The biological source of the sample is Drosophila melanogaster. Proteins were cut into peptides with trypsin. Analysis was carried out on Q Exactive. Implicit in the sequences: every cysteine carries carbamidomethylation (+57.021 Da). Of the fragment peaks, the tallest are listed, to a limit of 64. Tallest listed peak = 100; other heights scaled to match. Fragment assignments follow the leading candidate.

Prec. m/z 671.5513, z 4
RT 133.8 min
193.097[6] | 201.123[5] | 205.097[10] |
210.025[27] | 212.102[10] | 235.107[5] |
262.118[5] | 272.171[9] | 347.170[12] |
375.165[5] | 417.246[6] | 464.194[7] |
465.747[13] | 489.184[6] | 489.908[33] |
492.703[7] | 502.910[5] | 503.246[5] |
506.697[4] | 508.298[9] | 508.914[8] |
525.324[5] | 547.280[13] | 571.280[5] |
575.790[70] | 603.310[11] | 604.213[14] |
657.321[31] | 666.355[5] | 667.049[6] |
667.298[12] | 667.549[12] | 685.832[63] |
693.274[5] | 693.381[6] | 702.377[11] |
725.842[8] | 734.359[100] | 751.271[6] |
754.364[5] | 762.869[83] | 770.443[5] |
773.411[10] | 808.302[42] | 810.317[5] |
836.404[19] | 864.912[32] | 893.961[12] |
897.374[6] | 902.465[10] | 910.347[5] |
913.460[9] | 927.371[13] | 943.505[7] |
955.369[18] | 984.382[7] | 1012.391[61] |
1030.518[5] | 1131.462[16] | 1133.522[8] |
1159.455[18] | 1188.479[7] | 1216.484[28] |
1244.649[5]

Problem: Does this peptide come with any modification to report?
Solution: None.

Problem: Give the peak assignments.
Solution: 272.171 y2 +PR, 525.324 y4 +PR, 465.747 y8^2, 547.280 y9^2 +Y, 575.790 y10^2 +G, 657.321 y11^2 +Y, 685.832 y12^2 +G, 734.359 y13^2 +P, 489.908 y13^3, 762.869 y14^2 +G, 508.914 y14^3, 836.404 y15^2 +F, 864.912 y16^2 +G, 489.184 b4, 604.213 b5 +D, 808.302 b7 +FG, 955.369 b8 +F, 1012.391 b9 +G, 506.697 b9^2, 1159.455 b10 +F, 1216.484 b11 +G, 508.298 y4-NH3, 693.381 y6-NH3, 913.460 y8-NH3, 725.842 y13-NH3^2, 927.371 a8, 1131.462 a10, 1188.479 a11, 667.049 prec-H2O^4, 667.298 prec-NH3^4, 205.097 internal FG, 212.102 internal GPG, 262.118 internal GFG, 375.165 internal GPGY, 667.549 prec-NH3^4 13C

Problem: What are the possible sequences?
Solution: DCRGDFGFGFGPGYGYGYGQPRPR (secure, 99%)

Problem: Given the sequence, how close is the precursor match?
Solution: The mass error is -2.3 ppm, as the calculated m/z is 671.5528.

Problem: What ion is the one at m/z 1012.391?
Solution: The peak at m/z 1012.391 is the ion b9, which here means the first 9 residues (DCRGDFGFG), charge 1+.

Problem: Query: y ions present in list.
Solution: y2, y4, y8, y9, y10, y11, y12, y13, y14, y15 and y16.

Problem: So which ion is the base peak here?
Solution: The ion at m/z 734.359 is y13^2, corresponding to the last 13 residues (PGYGYGYGQPRPR), charge 2+.